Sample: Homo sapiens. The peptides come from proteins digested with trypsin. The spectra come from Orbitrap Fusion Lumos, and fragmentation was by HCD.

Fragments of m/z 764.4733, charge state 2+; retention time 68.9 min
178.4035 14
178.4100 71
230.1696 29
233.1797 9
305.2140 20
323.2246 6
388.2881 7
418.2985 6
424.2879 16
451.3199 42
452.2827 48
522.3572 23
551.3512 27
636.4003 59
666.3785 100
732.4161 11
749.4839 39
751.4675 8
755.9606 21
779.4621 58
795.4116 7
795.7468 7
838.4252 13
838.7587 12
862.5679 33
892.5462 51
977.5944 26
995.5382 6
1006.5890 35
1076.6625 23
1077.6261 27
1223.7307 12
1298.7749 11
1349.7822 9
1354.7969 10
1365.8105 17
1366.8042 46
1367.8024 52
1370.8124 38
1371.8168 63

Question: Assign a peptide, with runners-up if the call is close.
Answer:
1. (+304.21)-FVDIINAK(+304.21) | confident

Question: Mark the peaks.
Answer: 305.2140 [cleaved tag], 424.2879 [a1], 451.3199 [y1], 452.2827 [b1], 522.3572 [y2], 551.3512 [b2], 636.4003 [y3], 666.3785 [b3], 749.4839 [y4], 751.4675 [a4], 755.9606 [precursor-NH3 2+], 779.4621 [b4], 862.5679 [y5], 892.5462 [b5], 977.5944 [y6], 1006.5890 [b6], 1076.6625 [y7], 1077.6261 [b7]